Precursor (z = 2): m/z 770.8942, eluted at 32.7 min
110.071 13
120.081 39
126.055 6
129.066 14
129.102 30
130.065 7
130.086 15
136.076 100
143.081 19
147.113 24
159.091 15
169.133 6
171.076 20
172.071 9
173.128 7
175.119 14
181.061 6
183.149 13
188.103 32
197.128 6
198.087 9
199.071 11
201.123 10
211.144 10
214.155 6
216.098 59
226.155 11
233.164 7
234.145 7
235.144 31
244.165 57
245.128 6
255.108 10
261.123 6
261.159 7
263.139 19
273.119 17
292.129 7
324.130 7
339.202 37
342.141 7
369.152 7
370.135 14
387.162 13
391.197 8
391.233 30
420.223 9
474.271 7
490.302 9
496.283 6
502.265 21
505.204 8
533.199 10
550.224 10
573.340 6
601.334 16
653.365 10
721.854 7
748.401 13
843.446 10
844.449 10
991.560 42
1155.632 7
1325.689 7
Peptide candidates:
- NTGNYPLQYVFPK, confident
Precursor error: +1.1 ppm; Bond coverage: 9 of 12; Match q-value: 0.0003; Precursor neutral mass: 1539.774 Da; Order taken from the database: N1-T2, P6-Q8
What each peak is: y1+ +K = 147.113, y2+ +P = 244.165, y3+ +F = 391.233, y4+ +V = 490.302, y5+ +Y = 653.365, y8+ +PLQ = 991.560, y8++ = 496.283, y11+ +GNY = 1325.689, b2+ +NT = 216.098, b3+ +G = 273.119, b4+ +N = 387.162, b5+ +Y = 550.224, y1-H2O+ = 129.102, y1-NH3+ = 130.086, y2-H2O+ = 226.155, b2-H2O+ = 198.087, b2-NH3+ = 199.071, b3-H2O+ = 255.108, b4-H2O+ = 369.152, b4-NH3+ = 370.135, b5-NH3+ = 533.199, a2+ = 188.103, internal GN = 172.071, internal PL-CO = 183.149, internal PL = 211.144, internal YV-CO = 235.144, internal FP = 245.128, internal YP = 261.123, internal YV = 263.139, internal QY = 292.129, internal PLQ = 339.202, internal QYV = 391.197, internal YPLQ = 502.265, internal PLQYV = 601.334, internal PLQYVF = 748.401, immonium F = 120.081, immonium Y = 136.076

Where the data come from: Proteins were proteolysed with trypsin. These are HCD spectra acquired on Q Exactive.